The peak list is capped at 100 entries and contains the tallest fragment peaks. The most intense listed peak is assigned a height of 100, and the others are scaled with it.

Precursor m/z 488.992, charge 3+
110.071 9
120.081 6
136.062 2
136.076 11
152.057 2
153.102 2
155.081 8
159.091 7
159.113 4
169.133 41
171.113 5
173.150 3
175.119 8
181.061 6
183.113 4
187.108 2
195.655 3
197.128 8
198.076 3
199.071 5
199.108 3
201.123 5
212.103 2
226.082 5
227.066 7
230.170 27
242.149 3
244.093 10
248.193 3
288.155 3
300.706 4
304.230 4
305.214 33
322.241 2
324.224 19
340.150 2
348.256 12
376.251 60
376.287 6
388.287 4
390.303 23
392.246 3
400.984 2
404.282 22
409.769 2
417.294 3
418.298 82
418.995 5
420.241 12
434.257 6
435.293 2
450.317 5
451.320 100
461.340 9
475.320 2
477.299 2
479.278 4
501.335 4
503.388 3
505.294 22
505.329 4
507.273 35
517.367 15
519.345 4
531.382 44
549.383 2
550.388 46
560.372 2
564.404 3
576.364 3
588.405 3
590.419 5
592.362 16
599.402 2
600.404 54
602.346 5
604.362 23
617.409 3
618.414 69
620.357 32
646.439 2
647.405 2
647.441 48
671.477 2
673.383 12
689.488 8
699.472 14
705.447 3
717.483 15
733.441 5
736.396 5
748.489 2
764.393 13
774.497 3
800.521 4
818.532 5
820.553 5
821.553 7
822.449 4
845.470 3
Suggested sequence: (tmtpro)-IISVTPVK(tmtpro) - secure, 99%
PTMs: a TMTpro tag on the N-terminus and a TMTpro tag on K8
Molecular formula: C56[13C]14H123N11[15N]4O17
Explained intensity: 54%
Bonds covered: 7 of 7
Source protein: Sister chromatid cohesion protein PDS5 homolog A (PDS5A, Q29RF7)
Location: 1204-1211
Fragment annotation: 159.113 -> internal SV-CO | 169.133 -> internal PV-CO | 171.113 -> internal TP-CO | 183.113 -> internal IS-H2O | 187.108 -> internal SV | 197.128 -> internal PV | 199.108 -> internal TP | 201.123 -> internal IS | 288.155 -> internal SVT | 305.214 -> tag ion | 324.224 -> y3^2 | 390.303 -> a1 | 418.298 -> b1 | 451.320 -> y1 | 503.388 -> a2 | 531.382 -> b2 | 550.388 -> y2 | 590.419 -> a3 | 600.404 -> b3-H2O | 618.414 -> b3 | 647.441 -> y3 | 689.488 -> a4 | 699.472 -> b4-H2O | 717.483 -> b4 | 748.489 -> y4 | 800.521 -> b5-H2O | 818.532 -> b5

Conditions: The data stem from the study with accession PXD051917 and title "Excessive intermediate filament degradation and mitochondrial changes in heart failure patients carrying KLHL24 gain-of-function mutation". Species: Homo sapiens. The peptides come from proteins digested with trypsin. Spectra from Orbitrap Exploris 480, fragmentation method HCD.